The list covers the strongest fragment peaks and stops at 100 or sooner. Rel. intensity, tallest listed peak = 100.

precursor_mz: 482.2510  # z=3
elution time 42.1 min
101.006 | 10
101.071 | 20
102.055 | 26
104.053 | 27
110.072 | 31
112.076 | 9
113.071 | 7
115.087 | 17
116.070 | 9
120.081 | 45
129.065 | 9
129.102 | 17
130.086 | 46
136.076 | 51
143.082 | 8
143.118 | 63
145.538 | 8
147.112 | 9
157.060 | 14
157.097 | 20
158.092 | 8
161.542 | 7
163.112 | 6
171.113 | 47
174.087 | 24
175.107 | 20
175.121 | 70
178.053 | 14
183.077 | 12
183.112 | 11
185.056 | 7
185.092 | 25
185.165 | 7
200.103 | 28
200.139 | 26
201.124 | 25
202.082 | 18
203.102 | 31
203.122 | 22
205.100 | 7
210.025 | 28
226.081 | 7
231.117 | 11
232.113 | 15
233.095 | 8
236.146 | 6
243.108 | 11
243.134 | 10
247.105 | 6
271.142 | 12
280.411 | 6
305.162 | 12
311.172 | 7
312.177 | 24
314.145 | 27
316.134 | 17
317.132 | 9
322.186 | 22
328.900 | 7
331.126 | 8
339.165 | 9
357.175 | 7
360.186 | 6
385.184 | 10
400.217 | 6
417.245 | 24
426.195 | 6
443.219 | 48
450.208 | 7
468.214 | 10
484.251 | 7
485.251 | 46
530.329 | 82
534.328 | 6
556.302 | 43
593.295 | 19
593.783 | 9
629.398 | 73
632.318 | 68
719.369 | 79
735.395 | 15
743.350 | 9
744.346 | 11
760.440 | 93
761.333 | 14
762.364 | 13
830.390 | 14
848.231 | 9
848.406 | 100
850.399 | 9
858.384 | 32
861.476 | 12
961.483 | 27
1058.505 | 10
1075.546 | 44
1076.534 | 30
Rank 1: VAAQNIEYLMHR
Certainty: 99%
PTMs: none
Calculated mass: 1443.7293 Da
Mass error: +1.3 ppm
Backbone bonds with an ion: 8 of 11
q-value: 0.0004
Fragment matches: 101.07 imm. Q, 102.06 imm. E, 104.05 imm. M, 110.07 imm. H, 136.08 imm. Y, 143.12 a2, 158.09 y1-NH3, 171.11 b2, 175.12 y1, 271.14 internal AAQ, 312.18 y2, 314.15 internal AQN, 339.17 internal NIE-H2O, 357.18 internal NIE, 360.19 y5(2+), 385.18 internal AAQN, 426.20 y3-NH3, 443.22 y3, 484.25 b5, 556.30 y4, 593.30 y9-H2O(2+), 593.78 y9-NH3(2+), 719.37 y5, 830.39 y6-H2O, 848.41 y6, 961.48 y7, 1058.51 y8-NH3

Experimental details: Protease used: trypsin. Setup: Q Exactive, HCD.